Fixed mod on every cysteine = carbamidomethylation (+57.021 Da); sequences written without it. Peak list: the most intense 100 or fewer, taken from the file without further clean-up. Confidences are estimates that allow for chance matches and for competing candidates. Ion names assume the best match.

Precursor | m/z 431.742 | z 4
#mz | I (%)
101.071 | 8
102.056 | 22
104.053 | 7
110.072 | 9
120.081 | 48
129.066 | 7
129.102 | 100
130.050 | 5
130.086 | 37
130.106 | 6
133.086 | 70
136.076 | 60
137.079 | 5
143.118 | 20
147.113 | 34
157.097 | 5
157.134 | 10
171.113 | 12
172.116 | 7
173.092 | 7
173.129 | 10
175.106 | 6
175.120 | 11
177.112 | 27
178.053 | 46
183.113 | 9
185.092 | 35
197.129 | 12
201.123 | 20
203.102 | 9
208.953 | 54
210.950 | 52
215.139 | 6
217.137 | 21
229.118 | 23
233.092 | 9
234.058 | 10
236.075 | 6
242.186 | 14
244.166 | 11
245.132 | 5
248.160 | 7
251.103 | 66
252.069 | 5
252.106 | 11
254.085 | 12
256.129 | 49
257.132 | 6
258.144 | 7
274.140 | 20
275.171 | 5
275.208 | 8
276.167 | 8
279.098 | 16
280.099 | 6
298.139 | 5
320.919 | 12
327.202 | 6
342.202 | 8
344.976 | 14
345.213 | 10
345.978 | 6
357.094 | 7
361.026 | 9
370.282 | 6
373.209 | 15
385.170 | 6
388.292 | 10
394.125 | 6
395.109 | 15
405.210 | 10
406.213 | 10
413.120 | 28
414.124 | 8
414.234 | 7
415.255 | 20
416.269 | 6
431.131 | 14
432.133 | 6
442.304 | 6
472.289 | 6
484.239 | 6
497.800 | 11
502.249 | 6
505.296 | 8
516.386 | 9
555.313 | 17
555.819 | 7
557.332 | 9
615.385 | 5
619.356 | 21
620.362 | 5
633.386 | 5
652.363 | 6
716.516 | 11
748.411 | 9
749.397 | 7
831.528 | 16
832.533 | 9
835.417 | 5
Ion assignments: 147.113 [y1 +K] | 275.208 [y2 +K] | 388.292 [y3 +L] | 516.386 [y4 +K] | 831.528 [y7 +DSL] | 416.269 [y7^2] | 497.800 [y8^2 +Y] | 555.313 [y9^2 +D] | 203.102 [b2 +TT] | 274.140 [b3 +A] | 373.209 [b4 +V] | 502.249 [b5 +E] | 129.102 [y1-H2O] | 130.086 [y1-NH3] | 370.282 [y3-H2O] | 185.092 [b2-H2O] | 256.129 [b3-H2O] | 484.239 [b5-H2O] | 175.106 [a2] | 345.213 [a4] | 342.202 [int VEI] | 394.125 [int DYD] | 442.304 [int SLKL] | 102.056 [imm E] | 136.076 [imm Y] | 130.106 [y1-H2O isotope] | 137.079 [imm Y isotope] | 257.132 [b3-H2O isotope] | 555.819 [y9^2 isotope] | 832.533 [y7 isotope]
Top hit: TTAVEIDYDSLKLKK (99%)
Modifications: none
Monoisotopic mass: 1722.9404 Da
Backbone bonds with an ion: 11 of 14
Protein's organism: Homo sapiens
Observed mass: 1722.939 Da

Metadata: Material from Homo sapiens was analysed. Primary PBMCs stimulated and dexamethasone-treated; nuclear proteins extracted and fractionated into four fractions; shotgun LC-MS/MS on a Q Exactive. Sample details: material: peripheral blood mononuclear cells; treatment: inflammatory stimulation plus dexamethasone; extract: nuclear proteins; method: Q Exactive LC-MS/MS. Proteolysis was carried out with trypsin. Spectra were acquired by HCD fragmentation.